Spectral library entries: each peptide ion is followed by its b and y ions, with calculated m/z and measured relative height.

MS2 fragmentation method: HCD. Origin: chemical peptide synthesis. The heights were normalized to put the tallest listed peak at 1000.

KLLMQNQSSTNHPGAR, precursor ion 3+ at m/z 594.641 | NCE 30
[175.119,41] "y1", [200.619,41] "y4^2"
[242.186,102] "b2", [269.148,82] "y5^2"
[303.178,41] "y3", [326.170,20] "y6^2"
[355.270,143] "b3", [400.230,1000] "y4"
[420.210,41] "y8^2", [463.726,82] "y9^2"
[486.311,102] "b4", [537.289,184] "y5"
[584.776,224] "y11^2", [614.369,41] "b5"
[648.806,143] "y12^2", [651.332,143] "y6"
[691.846,143] "b12^2", [714.326,531] "y13^2"
[752.380,143] "y7", [770.868,571] "y14^2"
[827.410,347] "y15^2", [839.412,143] "y8"
[926.444,265] "y9", [1054.502,41] "y10"
[1168.545,41] "y11", [1245.626,122] "b11"

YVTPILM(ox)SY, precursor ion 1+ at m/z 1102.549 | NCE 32
[263.139,260] "b2", [269.113,60] "y2"
[364.187,250] "b3", [416.149,360] "y3"
[461.239,90] "b4", [529.233,320] "y4"
[574.324,170] "b5", [642.317,30] "y5"
[687.408,100] "b6", [739.370,1000] "y6"
[834.443,50] "b7", [840.417,190] "y7"
[921.475,20] "b8"

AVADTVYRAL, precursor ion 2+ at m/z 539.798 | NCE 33
[171.113,370] "b2", [242.150,40] "b3"
[357.177,20] "b4", [359.240,50] "y3"
[458.225,30] "b5", [522.303,300] "y4"
[621.372,140] "y5", [722.420,320] "y6"
[837.446,330] "y7", [908.484,1000] "y8"
[1007.552,10] "y9"

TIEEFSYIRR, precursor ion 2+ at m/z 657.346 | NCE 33
[175.119,1000] "y1", [215.139,140] "b2"
[331.220,70] "y2", [344.182,20] "b3"
[444.304,70] "y3", [607.367,140] "y4"
[694.399,30] "y5", [707.325,50] "b6"
[841.468,40] "y6", [870.388,30] "b7"
[970.510,120] "y7", [1139.573,250] "b9"

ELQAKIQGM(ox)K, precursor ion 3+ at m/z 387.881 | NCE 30
[147.113,634] "y1", [243.134,49] "b2"
[294.148,171] "y2", [296.660,49] "y5^2"
[351.170,902] "y3", [360.707,634] "y6^2"
[396.226,927] "y7^2", [406.237,219] "b7^2"
[460.255,195] "y8^2", [479.228,610] "y4"
[592.312,1000] "y5", [720.407,195] "y6"
[791.444,146] "y7"

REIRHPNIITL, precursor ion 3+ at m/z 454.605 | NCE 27
[132.102,200] "y1", [233.150,310] "y2"
[346.701,30] "b5^2", [452.249,220] "b7^2"
[508.791,760] "b8^2", [565.333,1000] "b9^2"
[615.857,600] "b10^2"

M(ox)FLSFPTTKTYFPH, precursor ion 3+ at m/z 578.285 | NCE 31
[156.077,840] "y1", [253.130,850] "y2"
[295.111,400] "b2", [396.706,50] "y6^2"
[400.198,100] "y3", [408.195,330] "b3"
[447.229,60] "y7^2", [495.227,40] "b4"
[497.753,40] "y8^2", [546.280,1000] "y9^2"
[563.261,80] "y4", [619.814,240] "y10^2"
[663.330,290] "y11^2", [664.309,250] "y5"
[719.872,240] "y12^2", [792.404,90] "y6"
[793.406,100] "y13^2", [893.452,100] "y7"
[994.499,70] "y8", [1091.552,210] "y9"
[1325.652,20] "y11"

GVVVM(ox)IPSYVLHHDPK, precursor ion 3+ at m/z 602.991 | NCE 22
[147.113,19] "y1", [157.097,212] "b2"
[244.166,558] "y2", [256.166,365] "b3"
[355.234,135] "b4", [502.269,77] "b5"
[596.809,308] "y10^2", [615.353,77] "b6"
[653.351,308] "y11^2", [712.406,250] "b7"
[726.869,846] "y12^2", [746.394,19] "y6"
[776.403,1000] "y13^2", [782.403,269] "b14^2"
[825.937,539] "y14^2", [1192.611,58] "y10"

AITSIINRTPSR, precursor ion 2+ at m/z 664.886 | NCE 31
[175.119,1000] "y1", [185.128,747] "b2"
[262.151,57] "y2", [286.176,322] "b3"
[359.204,506] "y3", [365.701,46] "y6^2"
[373.208,287] "b4", [422.243,57] "y7^2"
[460.251,402] "y4", [478.785,103] "y8^2"
[486.292,161] "b5", [522.301,241] "y9^2"
[572.825,483] "y10^2", [616.353,80] "y5"
[629.367,115] "y11^2", [730.395,92] "y6"
[843.480,126] "y7", [869.520,241] "b8"
[970.568,241] "b9", [1043.596,57] "y9"
[1144.643,80] "y10", [1154.653,471] "b11"

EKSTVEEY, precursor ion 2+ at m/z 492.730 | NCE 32
[182.081,1000] "y1", [258.145,70] "b2"
[311.124,30] "y2", [345.177,50] "b3"
[428.208,80] "y7^2", [440.166,10] "y3"
[446.225,30] "b4", [545.293,60] "b5"
[674.336,70] "b6", [803.378,50] "b7"